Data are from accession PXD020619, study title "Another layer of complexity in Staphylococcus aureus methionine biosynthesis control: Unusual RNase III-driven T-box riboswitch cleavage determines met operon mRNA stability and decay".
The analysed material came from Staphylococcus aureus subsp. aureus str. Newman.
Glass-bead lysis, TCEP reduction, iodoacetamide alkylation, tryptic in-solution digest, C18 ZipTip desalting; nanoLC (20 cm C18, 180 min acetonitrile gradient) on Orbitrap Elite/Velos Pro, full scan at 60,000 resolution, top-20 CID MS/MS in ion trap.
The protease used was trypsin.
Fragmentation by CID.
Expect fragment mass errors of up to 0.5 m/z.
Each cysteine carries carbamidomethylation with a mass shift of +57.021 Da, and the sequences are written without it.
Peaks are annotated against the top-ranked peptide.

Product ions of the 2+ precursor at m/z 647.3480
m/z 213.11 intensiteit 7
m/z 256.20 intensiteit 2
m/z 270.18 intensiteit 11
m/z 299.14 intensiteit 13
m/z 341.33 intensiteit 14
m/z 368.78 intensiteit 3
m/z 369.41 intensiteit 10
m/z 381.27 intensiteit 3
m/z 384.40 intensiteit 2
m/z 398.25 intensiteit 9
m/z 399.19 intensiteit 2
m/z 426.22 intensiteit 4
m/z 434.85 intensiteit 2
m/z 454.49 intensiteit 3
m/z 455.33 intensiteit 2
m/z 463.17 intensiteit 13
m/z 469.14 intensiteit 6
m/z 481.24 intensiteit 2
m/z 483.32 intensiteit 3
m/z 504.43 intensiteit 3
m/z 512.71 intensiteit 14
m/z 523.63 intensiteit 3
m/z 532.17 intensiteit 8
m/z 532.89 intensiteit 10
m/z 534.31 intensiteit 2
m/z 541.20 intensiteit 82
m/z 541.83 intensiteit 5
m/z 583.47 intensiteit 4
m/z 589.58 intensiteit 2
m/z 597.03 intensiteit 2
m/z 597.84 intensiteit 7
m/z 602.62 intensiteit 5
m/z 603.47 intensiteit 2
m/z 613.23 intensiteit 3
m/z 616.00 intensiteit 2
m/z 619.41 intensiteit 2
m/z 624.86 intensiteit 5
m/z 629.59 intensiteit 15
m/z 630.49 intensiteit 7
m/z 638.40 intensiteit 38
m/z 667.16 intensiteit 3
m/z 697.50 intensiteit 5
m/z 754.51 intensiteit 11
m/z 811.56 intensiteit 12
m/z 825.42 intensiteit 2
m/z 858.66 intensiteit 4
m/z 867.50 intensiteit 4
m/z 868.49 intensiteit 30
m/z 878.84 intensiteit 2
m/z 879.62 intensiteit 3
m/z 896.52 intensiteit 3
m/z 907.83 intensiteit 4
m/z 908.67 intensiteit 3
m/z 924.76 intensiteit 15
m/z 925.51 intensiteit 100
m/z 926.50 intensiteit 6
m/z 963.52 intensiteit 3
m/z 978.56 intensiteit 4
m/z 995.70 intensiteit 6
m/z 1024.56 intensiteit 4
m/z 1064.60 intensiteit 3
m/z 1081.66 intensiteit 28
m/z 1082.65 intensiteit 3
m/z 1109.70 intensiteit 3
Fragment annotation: 299.14 = y2 +NR[+10.0083] | 398.25 = y3 +V | 469.14 = y4 +A | 583.47 = y5 +N | 697.50 = y6 +N | 754.51 = y7 +G | 811.56 = y8 +G | 868.49 = y9 +G | 925.51 = y10 +G | 463.17 = y10^2 | 1024.56 = y11 +V | 512.71 = y11^2 | 1081.66 = y12 +G | 541.20 = y12^2 | 213.11 = b2 +VI | 270.18 = b3 +G | 369.41 = b4 +V | 426.22 = b5 +G | 483.32 = b6 +G | 825.42 = b10 | 896.52 = b11 +A | 995.70 = b12 +V | 1109.70 = b13 +N | 381.27 = y3-NH3 | 1064.60 = y12-NH3 | 879.62 = b11-NH3 | 978.56 = b12-NH3 | 341.33 = a4 | 638.40 = parent-H2O^2 | 399.19 = y3 isotope | 926.50 = y10 isotope | 1082.65 = y12 isotope
Candidates:
1. VIGVGGGGNNAVNR[+10.0083] | almost certain
PTMs: a heavy SILAC label on R14
Molecular formula: C46[13C]6H90N16[15N]4O18
Monoisotopic mass: 1292.6825 Da
Share of listed intensity explained: 76%
Backbone bonds with an ion: 12 of 13
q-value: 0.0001
Measured neutral mass: 1292.681 Da
Order not shown by the fragments: V1-I2